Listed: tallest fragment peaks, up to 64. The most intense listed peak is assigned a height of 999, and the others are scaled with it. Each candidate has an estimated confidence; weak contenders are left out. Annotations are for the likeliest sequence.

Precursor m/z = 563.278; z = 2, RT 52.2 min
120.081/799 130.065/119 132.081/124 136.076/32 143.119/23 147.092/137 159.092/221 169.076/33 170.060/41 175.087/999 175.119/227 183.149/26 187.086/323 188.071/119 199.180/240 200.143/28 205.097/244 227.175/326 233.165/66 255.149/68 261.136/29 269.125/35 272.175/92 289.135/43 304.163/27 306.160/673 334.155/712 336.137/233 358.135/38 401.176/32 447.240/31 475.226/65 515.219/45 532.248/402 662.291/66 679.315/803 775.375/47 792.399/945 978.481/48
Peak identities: [(175.119, "y1 +R"), (304.163, "y2 +E"), (475.226, "y4 +GN"), (532.248, "y5 +G"), (679.315, "y6 +F"), (792.399, "y7 +L"), (978.481, "y8 +W"), (334.155, "b2 +FW"), (447.240, "b3 +L"), (401.176, "y3-NH3"), (515.219, "y5-NH3"), (662.291, "y6-NH3"), (775.375, "y7-NH3"), (306.160, "a2"), (205.097, "int(FG)"), (358.135, "int(GGNE)"), (120.081, "F immonium"), (159.092, "W immonium")]
Suggested sequence: FWLFGGNER (confidence 0.99)
Mods: none
Explained intensity: 63%
Cleavages seen: 7 of 8
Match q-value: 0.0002
Taxon: Mus musculus
Observed mass: 1124.541 Da
Order taken from the database: G6-N7

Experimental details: The sample derives from Mus musculus. Sample conditions: material: kidney mitochondrial membranes; genotype: wild type; health: healthy; time: age 4-5 weeks. Protein digestion was performed with trypsin. How were the spectra acquired? On Q Exactive HF, using HCD.